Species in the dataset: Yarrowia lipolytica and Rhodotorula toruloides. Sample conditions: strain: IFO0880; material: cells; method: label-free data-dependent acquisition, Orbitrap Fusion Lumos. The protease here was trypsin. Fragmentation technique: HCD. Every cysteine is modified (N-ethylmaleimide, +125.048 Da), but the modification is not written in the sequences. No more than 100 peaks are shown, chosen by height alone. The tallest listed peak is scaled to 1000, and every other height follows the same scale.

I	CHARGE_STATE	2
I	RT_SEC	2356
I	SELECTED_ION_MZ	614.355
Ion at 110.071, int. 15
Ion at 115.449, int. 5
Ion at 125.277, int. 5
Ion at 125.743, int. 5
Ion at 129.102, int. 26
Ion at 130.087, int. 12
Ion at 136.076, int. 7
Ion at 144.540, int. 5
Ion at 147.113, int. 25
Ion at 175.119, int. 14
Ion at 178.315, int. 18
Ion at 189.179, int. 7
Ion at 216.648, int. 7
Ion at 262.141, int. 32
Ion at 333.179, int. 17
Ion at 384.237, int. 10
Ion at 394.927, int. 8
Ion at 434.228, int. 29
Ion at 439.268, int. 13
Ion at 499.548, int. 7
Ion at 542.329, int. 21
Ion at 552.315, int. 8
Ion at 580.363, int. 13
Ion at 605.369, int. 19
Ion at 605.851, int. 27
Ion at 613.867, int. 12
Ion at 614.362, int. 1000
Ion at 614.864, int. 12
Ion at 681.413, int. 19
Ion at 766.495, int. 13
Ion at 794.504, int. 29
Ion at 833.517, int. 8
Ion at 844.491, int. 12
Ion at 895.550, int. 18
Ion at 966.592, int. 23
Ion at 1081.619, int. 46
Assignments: 129.102 [y1-H2O]; 130.087 [y1-NH3]; 147.113 [y1]; 262.141 [y2]; 333.179 [y3]; 384.237 [b3]; 434.228 [y4]; 439.268 [b8-H2O²⁺]; 580.363 [b5]; 605.369 [p-H2O²⁺]; 605.851 [p-NH3²⁺]; 614.362 [p²⁺]; 614.864 [p²⁺ M+1]; 681.413 [b6]; 794.504 [b7]; 844.491 [y8]; 895.550 [b8]; 966.592 [b9]; 1081.619 [b10]
First choice: NRLPVTITADK, confident, 99%
PTMs: none | Explained intensity: 89% | Bonds covered: 7 of 10 | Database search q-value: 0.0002 | Observed mass: 1226.695 Da | Specificity: one end was not made by the enzyme